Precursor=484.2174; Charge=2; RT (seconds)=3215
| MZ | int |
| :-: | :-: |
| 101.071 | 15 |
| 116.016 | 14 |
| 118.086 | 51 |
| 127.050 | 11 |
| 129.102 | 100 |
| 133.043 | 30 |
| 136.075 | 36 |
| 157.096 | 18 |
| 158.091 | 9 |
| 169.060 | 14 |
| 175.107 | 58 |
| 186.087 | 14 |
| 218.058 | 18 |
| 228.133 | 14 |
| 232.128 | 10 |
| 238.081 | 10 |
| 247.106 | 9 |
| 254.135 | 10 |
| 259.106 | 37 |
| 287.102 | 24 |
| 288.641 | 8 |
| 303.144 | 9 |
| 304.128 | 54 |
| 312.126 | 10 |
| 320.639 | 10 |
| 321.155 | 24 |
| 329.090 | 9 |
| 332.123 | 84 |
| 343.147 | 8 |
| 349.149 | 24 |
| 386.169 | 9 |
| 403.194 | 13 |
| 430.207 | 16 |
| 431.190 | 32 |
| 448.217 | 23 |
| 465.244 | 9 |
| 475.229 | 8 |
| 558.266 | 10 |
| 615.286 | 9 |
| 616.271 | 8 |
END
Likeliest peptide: [Carbamidomethyl]-QYVQGC[Carbamidomethyl]GV (0.55)
Observed mass: 966.420 Da
Ion assignments:
mz,ion
118.086,y_1
175.107,y_2
186.087,b_1
349.149,b_2
448.217,b_3
157.096,y_2-H2O
332.123,b_2-NH3
430.207,b_3-H2O
431.190,b_3-NH3
558.266,b_4-H2O
615.286,b_5-H2O
616.271,b_5-NH3
158.091,a_1
321.155,a_2
218.058,internal-GC[Carbamidomethyl]
228.133,internal-VQ
101.071,imm. Q
133.043,imm. C(cam)
136.075,imm. Y

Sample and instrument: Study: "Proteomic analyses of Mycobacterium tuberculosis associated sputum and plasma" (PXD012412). Species listed for the study: Mycobacterium tuberculosis and Homo sapiens. Conditions of this sample: extract: FASP tryptic digest. The protease here was trypsin. Fragmentation by HCD; spectra measured on Q Exactive.